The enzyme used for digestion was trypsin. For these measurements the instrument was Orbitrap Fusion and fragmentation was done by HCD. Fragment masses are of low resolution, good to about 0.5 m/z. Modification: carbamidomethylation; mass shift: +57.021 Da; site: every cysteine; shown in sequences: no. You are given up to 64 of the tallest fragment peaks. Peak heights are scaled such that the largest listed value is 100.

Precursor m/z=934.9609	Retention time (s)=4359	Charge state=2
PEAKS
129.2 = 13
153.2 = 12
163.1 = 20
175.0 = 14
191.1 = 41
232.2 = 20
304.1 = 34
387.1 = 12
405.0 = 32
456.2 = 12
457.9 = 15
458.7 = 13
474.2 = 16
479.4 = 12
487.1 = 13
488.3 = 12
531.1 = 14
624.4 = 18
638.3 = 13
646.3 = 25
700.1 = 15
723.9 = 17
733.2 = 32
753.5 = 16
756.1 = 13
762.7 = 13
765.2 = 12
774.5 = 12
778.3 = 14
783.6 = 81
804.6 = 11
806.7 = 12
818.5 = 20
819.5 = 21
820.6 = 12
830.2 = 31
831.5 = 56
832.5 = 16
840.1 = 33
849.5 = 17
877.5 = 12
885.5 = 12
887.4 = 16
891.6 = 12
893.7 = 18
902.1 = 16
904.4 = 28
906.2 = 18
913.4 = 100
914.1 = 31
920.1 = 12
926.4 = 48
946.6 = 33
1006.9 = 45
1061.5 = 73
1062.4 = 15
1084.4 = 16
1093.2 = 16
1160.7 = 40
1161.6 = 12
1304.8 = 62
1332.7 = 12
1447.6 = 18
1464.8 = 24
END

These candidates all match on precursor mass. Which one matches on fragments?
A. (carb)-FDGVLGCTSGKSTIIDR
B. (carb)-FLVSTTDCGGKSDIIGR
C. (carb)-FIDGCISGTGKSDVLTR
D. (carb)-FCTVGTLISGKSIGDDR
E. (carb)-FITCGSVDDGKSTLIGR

Chosen: E ((carb)-FITCGSVDDGKSTLIGR). Ion matches (b and y): 6 for A, 11 for B, 8 for C, 7 for D and 22 for E.

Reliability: 85%
Labelled peaks:
- 163.1: a1
- 175.0: y1
- 191.1: b1
- 232.2: y2
- 304.1: b2
- 387.1: b3-H2O
- 405.0: b3
- 624.4: y12^2
- 646.3: y6
- 733.2: y14^2
- 774.5: y7
- 783.6: y15^2
- 819.5: b15^2
- 831.5: y8
- 832.5: y8 isotope
- 840.1: y16^2
- 926.4: parent-H2O^2
- 946.6: y9
- 1061.5: y10
- 1062.4: y10 isotope
- 1160.7: y11
- 1161.6: y11 isotope
- 1304.8: y13
- 1447.6: y14-NH3
- 1464.8: y14